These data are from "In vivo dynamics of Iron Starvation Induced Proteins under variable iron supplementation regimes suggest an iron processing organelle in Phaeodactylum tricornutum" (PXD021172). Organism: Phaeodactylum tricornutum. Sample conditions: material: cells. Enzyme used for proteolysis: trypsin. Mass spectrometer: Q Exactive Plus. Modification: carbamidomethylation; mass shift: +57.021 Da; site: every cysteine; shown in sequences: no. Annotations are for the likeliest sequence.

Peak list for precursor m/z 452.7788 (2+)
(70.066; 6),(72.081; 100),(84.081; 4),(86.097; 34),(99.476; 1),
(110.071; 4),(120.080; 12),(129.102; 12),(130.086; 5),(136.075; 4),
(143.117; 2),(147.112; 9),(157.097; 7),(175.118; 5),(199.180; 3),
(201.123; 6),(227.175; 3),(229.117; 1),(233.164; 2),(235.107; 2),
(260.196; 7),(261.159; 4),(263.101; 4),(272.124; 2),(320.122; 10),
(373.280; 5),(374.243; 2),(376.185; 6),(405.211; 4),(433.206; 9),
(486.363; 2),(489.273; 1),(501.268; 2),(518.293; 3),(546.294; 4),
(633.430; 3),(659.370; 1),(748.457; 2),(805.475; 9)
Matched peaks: 147.112 y1+ +K; 260.196 y2+ +L; 373.280 y3+ +L; 486.363 y4+ +L; 633.430 y5+ +F; 748.457 y6+ +D; 805.475 y7+ +G; 157.097 b2+ +VG; 272.124 b3+ +D; 130.086 y1-NH3+; 129.102 a2+; 199.180 int. LL-CO; 227.175 int. LL; 233.164 int. FL-CO; 235.107 int. DF-CO; 261.159 int. FL; 263.101 int. DF; 320.122 int. GDF; 374.243 int. FLL; 376.185 int. DFL; 433.206 int. GDFL; 72.081 imm(V); 84.081 imm(K-NH3); 86.097 imm(L/I); 120.080 imm(F)
Best hit: VGDFLLLK
Confidence in the match: 99%
Modified residues: none
Theoretical neutral mass: 903.5430 Da
Explained intensity: 86%
Bond coverage: 7 of 7
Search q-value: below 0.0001
Neutral mass: 903.543 Da
Residues the ladder does not order: none